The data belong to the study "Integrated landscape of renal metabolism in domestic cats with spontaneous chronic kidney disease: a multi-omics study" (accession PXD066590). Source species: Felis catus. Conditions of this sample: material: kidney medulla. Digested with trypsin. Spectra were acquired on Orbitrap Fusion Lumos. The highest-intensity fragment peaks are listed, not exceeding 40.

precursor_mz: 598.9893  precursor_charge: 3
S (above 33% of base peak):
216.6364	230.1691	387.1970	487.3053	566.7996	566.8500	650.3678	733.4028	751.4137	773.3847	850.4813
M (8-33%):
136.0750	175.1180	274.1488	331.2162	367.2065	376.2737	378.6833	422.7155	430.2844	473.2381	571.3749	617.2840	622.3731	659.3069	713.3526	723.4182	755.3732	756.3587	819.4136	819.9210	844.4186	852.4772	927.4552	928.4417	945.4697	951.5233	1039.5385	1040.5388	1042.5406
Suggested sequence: [+229.1629]-TVGYTVTAPEDTRR
How sure: 98%
Other contenders: n/a
Theoretical neutral mass: 1793.9475 Da; Error: -0.8 ppm; Protein match: Phosphomannomutase (PMM2, A0ABI7WP65); Protein positions: 226-239; Order taken from the database: P9-E10, T12-R13
Matched peaks:
y1	175.1180
y3^2	216.6364
y4^2	274.1488
y6	773.3847
y6^2	387.1970
y7	844.4186
y7^2	422.7155
y8	945.4697
y8^2	473.2381
b1	331.2162
b2	430.2844
b3	487.3053
b4	650.3678
b5	751.4137
b6	850.4813
b7	951.5233
y5-NH3	659.3069
y6-H2O	755.3732
y6-NH3	756.3587
y6-NH3^2	378.6833
y8-H2O	927.4552
y8-NH3	928.4417
b5-H2O	733.4028
a4	622.3731
a5	723.4182
imm Y	136.0750
intact tag	230.1691